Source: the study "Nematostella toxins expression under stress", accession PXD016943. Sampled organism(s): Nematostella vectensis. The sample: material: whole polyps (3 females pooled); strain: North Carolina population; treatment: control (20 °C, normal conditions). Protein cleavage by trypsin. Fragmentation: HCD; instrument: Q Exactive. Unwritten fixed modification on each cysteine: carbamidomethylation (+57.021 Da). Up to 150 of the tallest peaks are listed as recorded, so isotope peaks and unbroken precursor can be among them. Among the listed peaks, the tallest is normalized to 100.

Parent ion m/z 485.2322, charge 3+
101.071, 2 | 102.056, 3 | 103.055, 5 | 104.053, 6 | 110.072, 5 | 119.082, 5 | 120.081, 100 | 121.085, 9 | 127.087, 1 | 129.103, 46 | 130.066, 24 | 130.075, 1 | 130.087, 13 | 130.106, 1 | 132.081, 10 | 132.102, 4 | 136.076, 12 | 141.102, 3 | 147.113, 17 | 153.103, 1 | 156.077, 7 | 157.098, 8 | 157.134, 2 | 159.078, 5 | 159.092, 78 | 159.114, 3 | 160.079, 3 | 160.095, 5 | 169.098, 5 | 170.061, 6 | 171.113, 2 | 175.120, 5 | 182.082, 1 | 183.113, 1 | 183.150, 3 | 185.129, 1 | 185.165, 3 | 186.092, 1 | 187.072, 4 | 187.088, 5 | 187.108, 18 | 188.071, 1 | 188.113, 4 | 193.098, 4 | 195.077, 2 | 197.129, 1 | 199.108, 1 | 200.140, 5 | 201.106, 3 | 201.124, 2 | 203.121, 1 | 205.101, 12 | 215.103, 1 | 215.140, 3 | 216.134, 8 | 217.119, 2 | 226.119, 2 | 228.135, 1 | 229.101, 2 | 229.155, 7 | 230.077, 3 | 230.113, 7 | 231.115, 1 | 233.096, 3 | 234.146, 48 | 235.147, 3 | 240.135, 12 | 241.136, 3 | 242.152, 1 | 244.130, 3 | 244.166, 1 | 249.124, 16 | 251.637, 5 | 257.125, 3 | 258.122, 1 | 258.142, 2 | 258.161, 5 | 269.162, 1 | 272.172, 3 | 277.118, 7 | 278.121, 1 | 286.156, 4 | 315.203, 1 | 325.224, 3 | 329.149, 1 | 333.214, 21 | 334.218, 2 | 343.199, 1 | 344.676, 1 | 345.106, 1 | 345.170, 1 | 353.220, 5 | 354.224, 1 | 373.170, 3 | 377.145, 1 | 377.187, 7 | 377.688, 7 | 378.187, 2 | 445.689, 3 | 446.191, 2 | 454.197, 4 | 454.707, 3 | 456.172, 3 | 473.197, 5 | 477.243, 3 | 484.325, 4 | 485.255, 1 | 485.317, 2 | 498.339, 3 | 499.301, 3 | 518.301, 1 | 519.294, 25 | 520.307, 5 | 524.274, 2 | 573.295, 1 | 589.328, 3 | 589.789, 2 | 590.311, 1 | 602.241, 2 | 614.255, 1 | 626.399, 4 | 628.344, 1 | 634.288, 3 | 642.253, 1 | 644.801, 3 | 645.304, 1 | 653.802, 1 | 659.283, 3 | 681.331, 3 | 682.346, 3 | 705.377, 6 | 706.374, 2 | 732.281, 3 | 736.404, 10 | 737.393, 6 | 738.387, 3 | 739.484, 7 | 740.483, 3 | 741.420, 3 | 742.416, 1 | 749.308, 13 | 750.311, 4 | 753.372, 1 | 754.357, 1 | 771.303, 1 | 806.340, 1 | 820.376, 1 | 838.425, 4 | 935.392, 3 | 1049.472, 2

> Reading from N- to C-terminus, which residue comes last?
That is lysine (K).

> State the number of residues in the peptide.
Peptide length = 11 residues.

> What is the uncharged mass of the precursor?
Multiplying (m/z − 1.00728) by 3 gives a neutral mass of 1452.675 Da.

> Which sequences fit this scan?
FEKDNDWWVSK, confident

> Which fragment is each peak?
* 120.081 = F immonium
* 159.092 = W immonium
* 234.146 = y2
* 129.103 = y1-18
* 519.294 = y4
* 333.214 = y3
* 187.108 = int VS
* 147.113 = y1
* 249.124 = a2
* 749.308 = b6
* 130.087 = y1-17
* 121.085 = F immonium+i
* 216.134 = y2-18
* 277.118 = b2
* 705.377 = y5
* 160.095 = W immonium+i
* 169.098 = int VS-18
* 473.197 = int KDND
* 258.161 = int WV-28
* 251.637 = y4-17^2
* 286.156 = int WV
* 188.113 = int VS+i
* 750.311 = b6+i
* 373.170 = int WW
* 230.077 = int DN
* 644.801 = y10-18^2
* 159.114 = int VS-28
* 102.056 = E immonium
* 935.392 = b7
* 244.130 = int KD
* 634.288 = b5
* 235.147 = y2+i
* 732.281 = b6-17
* 602.241 = int NDWW
* 334.218 = y3+i
* 1049.472 = y8
* 217.119 = y2-17
* 315.203 = y3-18
* 645.304 = y10-18^2+i
* 278.121 = b2+i
* 345.106 = int DND
* 345.170 = int WW-28
* 344.676 = y5-17^2
* 653.802 = y10^2

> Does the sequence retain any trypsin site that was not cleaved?
1, namely after K3.

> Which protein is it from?
Actin-related protein 2/3 complex subunit (NEMVEDRAFT_v1g236117, A7SZA7), residues 128 to 138.

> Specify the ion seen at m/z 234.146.
m/z 234.146 represents y2, namely the last 2 residues (SK), charge 1+.

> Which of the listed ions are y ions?
y1, y2, y3, y4, y5, y8 and y10.